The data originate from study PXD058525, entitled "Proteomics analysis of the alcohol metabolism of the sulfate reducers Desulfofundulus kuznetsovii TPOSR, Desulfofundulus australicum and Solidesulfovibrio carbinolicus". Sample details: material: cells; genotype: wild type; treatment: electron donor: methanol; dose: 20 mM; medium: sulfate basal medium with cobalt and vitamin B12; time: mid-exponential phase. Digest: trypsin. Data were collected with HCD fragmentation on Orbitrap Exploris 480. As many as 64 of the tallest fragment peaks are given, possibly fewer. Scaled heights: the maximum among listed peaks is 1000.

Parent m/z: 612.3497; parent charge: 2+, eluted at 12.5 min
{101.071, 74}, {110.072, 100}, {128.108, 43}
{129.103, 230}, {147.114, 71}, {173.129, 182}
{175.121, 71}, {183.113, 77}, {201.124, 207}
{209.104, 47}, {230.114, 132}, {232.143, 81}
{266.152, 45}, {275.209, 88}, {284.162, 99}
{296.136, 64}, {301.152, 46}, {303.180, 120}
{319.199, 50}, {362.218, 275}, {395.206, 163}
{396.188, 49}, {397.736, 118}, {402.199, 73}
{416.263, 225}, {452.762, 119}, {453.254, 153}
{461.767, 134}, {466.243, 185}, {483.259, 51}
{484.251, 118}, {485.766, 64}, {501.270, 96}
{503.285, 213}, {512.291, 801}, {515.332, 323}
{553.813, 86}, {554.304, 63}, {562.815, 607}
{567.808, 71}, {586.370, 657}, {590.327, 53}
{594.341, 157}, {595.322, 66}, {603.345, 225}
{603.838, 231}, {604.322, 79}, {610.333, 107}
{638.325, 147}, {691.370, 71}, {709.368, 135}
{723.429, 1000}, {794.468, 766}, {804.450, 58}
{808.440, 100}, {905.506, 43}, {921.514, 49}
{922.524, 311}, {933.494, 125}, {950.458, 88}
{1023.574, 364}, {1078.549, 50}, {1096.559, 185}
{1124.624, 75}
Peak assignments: {"723.429": "y7", "512.291": "y10++", "794.468": "y8", "586.370": "y6", "562.815": "y11++", "1023.574": "y10", "515.332": "y5", "922.524": "y9", "362.218": "y7++", "603.838": "p-NH3++", "416.263": "y4", "603.345": "p-H2O++", "503.285": "y10-H2O++", "201.124": "b2", "173.129": "a2", "453.254": "y9-NH3++", "638.325": "b6", "709.368": "b7", "461.767": "y9++", "230.114": "internal TQ", "303.180": "y3", "397.736": "y8++", "610.333": "a6", "808.440": "b8", "110.072": "immonium H", "284.162": "b3-H2O", "501.270": "b5", "553.813": "y11-H2O++", "232.143": "y2", "183.113": "b2-H2O", "1124.624": "y11", "101.071": "immonium Q", "402.199": "internal TTQA", "175.121": "y1", "554.304": "y11-NH3++", "483.259": "b5-H2O", "921.514": "b9", "209.104": "internal AH", "301.152": "internal TQA", "905.506": "y9-NH3"}
Candidate: VTTQAHAVLAGR (0.99)
Chemical formula: C52H90N18O16 | Calculated monoisotopic mass: 1222.6782 Da | Explained intensity: 79% | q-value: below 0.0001 | Source protein: UDP-N-acetylglucosamine--N-acetylmuramyl-(pentapeptide) pyrophosphoryl-undecaprenol N-acetylglucosamine transferase (murG, A0A4P6HJB8) | Location: 224-235